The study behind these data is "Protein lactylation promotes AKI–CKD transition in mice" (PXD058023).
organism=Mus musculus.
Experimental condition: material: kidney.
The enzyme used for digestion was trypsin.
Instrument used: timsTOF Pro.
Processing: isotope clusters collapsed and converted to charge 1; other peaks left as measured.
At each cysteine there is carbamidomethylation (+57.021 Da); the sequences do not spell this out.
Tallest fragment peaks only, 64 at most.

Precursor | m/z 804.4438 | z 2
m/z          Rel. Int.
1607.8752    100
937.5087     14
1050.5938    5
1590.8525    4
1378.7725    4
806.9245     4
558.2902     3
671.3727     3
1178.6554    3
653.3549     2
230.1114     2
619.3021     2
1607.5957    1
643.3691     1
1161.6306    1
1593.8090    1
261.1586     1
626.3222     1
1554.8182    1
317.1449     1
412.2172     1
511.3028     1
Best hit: TQSLQLPK(+86.04)DLHNK
Certainty: strong, 85%
Runners-up: other, very weak, 15%
Modified residues: hydroxyisobutyrylation on K8 | Molecular formula: C70H118N20O23 | Share of listed intensity explained: 90% | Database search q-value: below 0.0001 | From protein: Threonine synthase-like 2 (Thnsl2, Q80W22) | Location: 347-359 | Protein's organism: Mus musculus
Explained peaks: 261.1586 [y2], 511.3028 [y4], 626.3222 [y5], 937.5087 [y7], 1050.5938 [y8], 1178.6554 [y9], 1378.7725 [y11], 230.1114 [b2], 317.1449 [b3], 558.2902 [b5], 671.3727 [b6], 1161.6306 [y9-NH3], 412.2172 [b4-H2O], 653.3549 [b6-H2O], 1607.8752 [parent]